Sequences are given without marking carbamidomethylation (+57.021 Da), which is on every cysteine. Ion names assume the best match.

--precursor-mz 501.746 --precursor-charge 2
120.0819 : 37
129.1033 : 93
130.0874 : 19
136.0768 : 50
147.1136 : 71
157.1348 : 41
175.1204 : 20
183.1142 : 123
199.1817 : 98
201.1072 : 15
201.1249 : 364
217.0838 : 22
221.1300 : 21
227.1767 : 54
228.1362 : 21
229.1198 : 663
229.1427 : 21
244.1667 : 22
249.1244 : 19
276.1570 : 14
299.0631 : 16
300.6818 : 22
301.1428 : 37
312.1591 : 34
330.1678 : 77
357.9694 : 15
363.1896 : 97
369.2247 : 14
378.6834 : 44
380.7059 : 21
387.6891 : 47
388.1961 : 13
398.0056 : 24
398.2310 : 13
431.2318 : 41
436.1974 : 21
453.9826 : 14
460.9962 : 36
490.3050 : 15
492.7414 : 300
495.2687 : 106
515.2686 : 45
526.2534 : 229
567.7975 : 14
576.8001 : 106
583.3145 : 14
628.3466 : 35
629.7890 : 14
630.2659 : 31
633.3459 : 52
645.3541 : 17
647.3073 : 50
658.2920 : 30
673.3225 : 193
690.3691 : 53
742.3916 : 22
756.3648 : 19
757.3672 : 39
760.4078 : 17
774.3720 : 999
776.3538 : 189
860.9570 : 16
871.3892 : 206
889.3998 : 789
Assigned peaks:
* 120.0819 = immonium F
* 129.1033 = y1-H2O
* 130.0874 = y1-NH3
* 136.0768 = immonium Y
* 147.1136 = y1
* 201.1249 = a2
* 217.0838 = int(N[Deamidated]T)
* 221.1300 = int(TF-CO)
* 229.1198 = b2
* 249.1244 = int(TF)
* 276.1570 = y2
* 312.1591 = b3-H2O
* 330.1678 = b3
* 363.1896 = y3
* 378.6834 = y6-H2O^2
* 387.6891 = y6^2
* 436.1974 = y7-H2O^2
* 492.7414 = parent-H2O^2
* 526.2534 = y4
* 673.3225 = y5
* 756.3648 = y6-H2O
* 774.3720 = y6
* 871.3892 = y7-H2O
* 889.3998 = y7
Candidates, best first:
#1 IN[Deamidated]TFYSEK: 0.99
Modifications: deamidation on N2 | Molecular formula: C46H67N9O16 | Calculated monoisotopic mass: 1001.4706 Da | Bonds covered: 7 of 7 | Source protein: Solute carrier family 53 member 1 (XPR1, Q9UBH6) | Protein positions: 69-76

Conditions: Taxonomy: Homo sapiens. The peptides come from proteins digested with trypsin. The fragmentation method was HCD.